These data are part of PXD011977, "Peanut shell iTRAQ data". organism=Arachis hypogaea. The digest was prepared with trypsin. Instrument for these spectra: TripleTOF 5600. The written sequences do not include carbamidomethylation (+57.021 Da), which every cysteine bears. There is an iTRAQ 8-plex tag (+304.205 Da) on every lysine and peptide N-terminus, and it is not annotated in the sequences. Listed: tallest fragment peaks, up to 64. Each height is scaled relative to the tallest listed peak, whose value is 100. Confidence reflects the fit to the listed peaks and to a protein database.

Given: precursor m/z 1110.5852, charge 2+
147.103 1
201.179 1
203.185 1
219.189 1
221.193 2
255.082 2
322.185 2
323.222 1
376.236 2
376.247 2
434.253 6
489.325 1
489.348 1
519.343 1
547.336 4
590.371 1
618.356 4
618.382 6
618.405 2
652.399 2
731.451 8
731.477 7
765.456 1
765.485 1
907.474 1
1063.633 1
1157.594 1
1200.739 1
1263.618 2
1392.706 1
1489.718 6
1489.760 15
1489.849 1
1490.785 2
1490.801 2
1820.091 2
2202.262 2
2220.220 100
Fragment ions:
* 731.451 = b4
* 1489.718 = y13
* 434.253 = b1
* 547.336 = b2
* 322.185 = y2
* 1263.618 = y11
* 519.343 = a2
Sequence: ELALPEGIQSGQEIEFR (very likely, 90%)
Monoisotopic mass: 2219.1741 Da
Precursor mass error: -8.2 ppm
Intensity explained: 14%
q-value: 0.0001
Protein's organism: Arachis hypogaea